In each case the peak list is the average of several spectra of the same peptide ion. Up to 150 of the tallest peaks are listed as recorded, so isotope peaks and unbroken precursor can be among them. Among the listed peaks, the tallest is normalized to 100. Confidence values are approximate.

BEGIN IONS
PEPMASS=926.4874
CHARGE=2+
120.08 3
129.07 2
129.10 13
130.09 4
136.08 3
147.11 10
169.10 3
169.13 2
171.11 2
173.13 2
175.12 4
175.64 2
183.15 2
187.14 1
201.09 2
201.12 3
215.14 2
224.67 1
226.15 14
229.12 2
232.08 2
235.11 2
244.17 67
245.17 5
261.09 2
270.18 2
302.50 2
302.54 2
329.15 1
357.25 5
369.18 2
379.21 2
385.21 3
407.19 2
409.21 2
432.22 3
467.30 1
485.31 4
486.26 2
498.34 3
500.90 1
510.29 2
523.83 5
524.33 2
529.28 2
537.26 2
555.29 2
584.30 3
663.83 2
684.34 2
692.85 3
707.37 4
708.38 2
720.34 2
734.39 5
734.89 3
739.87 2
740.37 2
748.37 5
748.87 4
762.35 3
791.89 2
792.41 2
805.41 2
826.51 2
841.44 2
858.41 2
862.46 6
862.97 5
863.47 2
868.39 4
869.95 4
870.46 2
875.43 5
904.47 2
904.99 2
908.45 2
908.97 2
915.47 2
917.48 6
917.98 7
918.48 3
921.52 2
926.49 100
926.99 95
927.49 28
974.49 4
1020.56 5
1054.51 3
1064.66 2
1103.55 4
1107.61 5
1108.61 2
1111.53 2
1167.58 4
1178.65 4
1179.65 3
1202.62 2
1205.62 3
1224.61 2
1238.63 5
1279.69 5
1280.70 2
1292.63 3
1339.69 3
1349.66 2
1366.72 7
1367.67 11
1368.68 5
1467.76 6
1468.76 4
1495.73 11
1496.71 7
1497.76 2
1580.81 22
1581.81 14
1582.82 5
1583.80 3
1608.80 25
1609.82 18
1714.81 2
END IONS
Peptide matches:
1. LGVDTSTASSLLAEQLPK, carrying a sodium ion in place of a proton (+21.982 Da) at an undetermined site - very strong, 99%
Assignments: 129.10 = y1-H2O; 130.09 = y1-NH3; 147.11 = y1; 171.11 = b2; 173.13 = int(SL-CO); 201.12 = int(SL); 226.15 = y2-H2O; 244.17 = y2; 245.17 = y2 isotope; 270.18 = b3; 357.25 = y3; 385.21 = b4; 467.30 = y4-H2O; 485.31 = y4; 486.26 = b5; 555.29 = b6-H2O; 707.37 = y6; 708.38 = y6 isotope; 734.39 = y14 2+; 734.89 = y14 2+ isotope; 791.89 = y15 2+; 841.44 = y16 2+; 869.95 = y17 2+; 870.46 = y17 2+ isotope; 917.48 = parent-H2O 2+; 917.98 = parent-NH3 2+; 918.48 = parent-NH3 2+ isotope; 926.49 = parent 2+; 926.99 = parent 2+ isotope; 927.49 = parent 2+ 2nd isotope; 1020.56 = y9; 1107.61 = y10; 1108.61 = y10 isotope; 1178.65 = y11; 1179.65 = y11 isotope; 1279.69 = y12; 1280.70 = y12 isotope; 1339.69 = a14; 1349.66 = b14-H2O; 1366.72 = y13; 1367.67 = b14; 1368.68 = b14 isotope; 1467.76 = y14; 1468.76 = y14 isotope; 1495.73 = b15; 1496.71 = b15 isotope; 1580.81 = a16; 1581.81 = a16 isotope; 1582.82 = a16 2nd isotope; 1583.80 = a16 3rd isotope; 1608.80 = b16; 1609.82 = b16 isotope

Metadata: Organism: Escherichia coli. The peptide ions were fragmented by HCD.